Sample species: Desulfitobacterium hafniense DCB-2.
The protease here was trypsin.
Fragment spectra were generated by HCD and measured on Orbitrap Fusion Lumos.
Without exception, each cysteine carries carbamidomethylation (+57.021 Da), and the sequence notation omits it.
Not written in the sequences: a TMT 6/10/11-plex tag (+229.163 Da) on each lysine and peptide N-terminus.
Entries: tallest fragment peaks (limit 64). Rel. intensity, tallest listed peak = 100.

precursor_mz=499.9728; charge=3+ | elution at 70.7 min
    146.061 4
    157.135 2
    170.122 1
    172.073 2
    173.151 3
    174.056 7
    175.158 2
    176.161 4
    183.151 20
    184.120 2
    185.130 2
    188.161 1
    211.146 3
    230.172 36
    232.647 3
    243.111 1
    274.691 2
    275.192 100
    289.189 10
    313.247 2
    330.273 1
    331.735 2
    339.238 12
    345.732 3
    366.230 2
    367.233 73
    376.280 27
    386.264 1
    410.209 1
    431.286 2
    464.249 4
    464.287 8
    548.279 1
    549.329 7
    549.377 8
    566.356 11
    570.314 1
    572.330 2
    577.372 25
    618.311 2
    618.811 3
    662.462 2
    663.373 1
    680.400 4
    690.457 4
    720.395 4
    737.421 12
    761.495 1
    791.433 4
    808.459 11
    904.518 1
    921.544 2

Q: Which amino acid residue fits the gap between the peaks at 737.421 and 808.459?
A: For a gap of 71.038, the match is alanine (A), with residue mass 71.037.

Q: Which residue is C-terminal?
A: The residue is lysine (K).

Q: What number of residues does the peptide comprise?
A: Length: 9 residues.

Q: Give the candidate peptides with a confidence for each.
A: HPIIAGNW[+3.9949]K (90%)

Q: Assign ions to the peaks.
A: 157.14 internal IA-CO, 172.07 internal GN, 183.15 internal PI-CO, 184.12 b(1) 2+, 185.13 internal IA, 211.15 internal PI, 230.17 intact tag, 232.65 b(2) 2+, 243.11 internal AGN, 289.19 b(3) 2+, 339.24 a(1), 345.73 b(4) 2+, 367.23 b(1), 376.28 y(1), 464.29 b(2), 549.33 y(2)-NH3, 549.38 a(3), 566.36 y(2), 577.37 b(3), 662.46 a(4), 663.37 y(3)-NH3, 680.40 y(3), 690.46 b(4), 720.40 y(4)-NH3, 737.42 y(4), 761.50 b(5), 791.43 y(5)-NH3, 808.46 y(5), 904.52 y(6)-NH3, 921.54 y(6)

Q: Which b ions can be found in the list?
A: b1, b2, b3, b4 and b5.